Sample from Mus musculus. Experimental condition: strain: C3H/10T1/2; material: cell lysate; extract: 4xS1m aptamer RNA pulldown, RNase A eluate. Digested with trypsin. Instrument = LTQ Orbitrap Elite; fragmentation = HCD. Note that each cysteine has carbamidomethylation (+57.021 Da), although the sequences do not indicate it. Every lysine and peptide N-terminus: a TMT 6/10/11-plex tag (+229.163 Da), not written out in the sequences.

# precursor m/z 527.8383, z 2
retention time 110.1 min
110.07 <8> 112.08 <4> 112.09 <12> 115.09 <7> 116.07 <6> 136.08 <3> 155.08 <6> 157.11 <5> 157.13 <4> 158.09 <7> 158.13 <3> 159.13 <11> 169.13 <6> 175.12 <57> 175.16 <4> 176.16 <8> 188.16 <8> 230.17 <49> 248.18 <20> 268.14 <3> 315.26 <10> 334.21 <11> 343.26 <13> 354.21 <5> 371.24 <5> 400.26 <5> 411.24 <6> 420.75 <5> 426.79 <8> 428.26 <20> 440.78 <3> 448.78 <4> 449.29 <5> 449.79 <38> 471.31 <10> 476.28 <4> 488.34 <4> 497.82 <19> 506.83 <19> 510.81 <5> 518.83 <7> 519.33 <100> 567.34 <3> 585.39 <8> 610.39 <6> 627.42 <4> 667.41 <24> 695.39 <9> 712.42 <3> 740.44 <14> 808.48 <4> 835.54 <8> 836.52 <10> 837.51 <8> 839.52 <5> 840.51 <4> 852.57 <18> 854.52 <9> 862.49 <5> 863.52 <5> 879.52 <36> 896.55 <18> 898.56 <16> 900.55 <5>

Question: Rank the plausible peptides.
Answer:
  IQRGPVR	good

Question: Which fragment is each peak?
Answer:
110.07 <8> [n/a] 112.08 <4> [n/a] 112.09 <12> [imm(R-NH3)] 115.09 <7> [n/a] 116.07 <6> [n/a] 136.08 <3> [n/a] 155.08 <6> [int(GP)] 157.11 <5> [y1-H2O] 157.13 <4> [n/a] 158.09 <7> [y1-NH3] 158.13 <3> [n/a] 159.13 <11> [n/a] 169.13 <6> [n/a] 175.12 <57> [y1] 175.16 <4> [n/a] 176.16 <8> [n/a] 188.16 <8> [n/a] 230.17 <49> [tag ion] 248.18 <20> [n/a] 268.14 <3> [n/a] 315.26 <10> [a1] 334.21 <11> [b4-NH3^2] 343.26 <13> [b1] 354.21 <5> [y3-NH3] 371.24 <5> [y3] 400.26 <5> [n/a] 411.24 <6> [y4-NH3] 420.75 <5> [n/a] 426.79 <8> [n/a] 428.26 <20> [y4] 440.78 <3> [b6^2] 448.78 <4> [n/a] 449.29 <5> [n/a] 449.79 <38> [n/a] 471.31 <10> [b2] 476.28 <4> [n/a] 488.34 <4> [n/a] 497.82 <19> [n/a] 506.83 <19> [n/a] 510.81 <5> [n/a] 518.83 <7> [n/a] 519.33 <100> [precursor-NH3^2] 567.34 <3> [y5-NH3] 585.39 <8> [n/a] 610.39 <6> [b3-NH3] 627.42 <4> [n/a] 667.41 <24> [b4-NH3] 695.39 <9> [y6-NH3] 712.42 <3> [y6] 740.44 <14> [n/a] 808.48 <4> [n/a] 835.54 <8> [n/a] 836.52 <10> [n/a] 837.51 <8> [n/a] 839.52 <5> [n/a] 840.51 <4> [n/a] 852.57 <18> [n/a] 854.52 <9> [n/a] 862.49 <5> [n/a] 863.52 <5> [n/a] 879.52 <36> [n/a] 896.55 <18> [n/a] 898.56 <16> [n/a] 900.55 <5> [n/a]

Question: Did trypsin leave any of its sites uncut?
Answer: 1, after R3.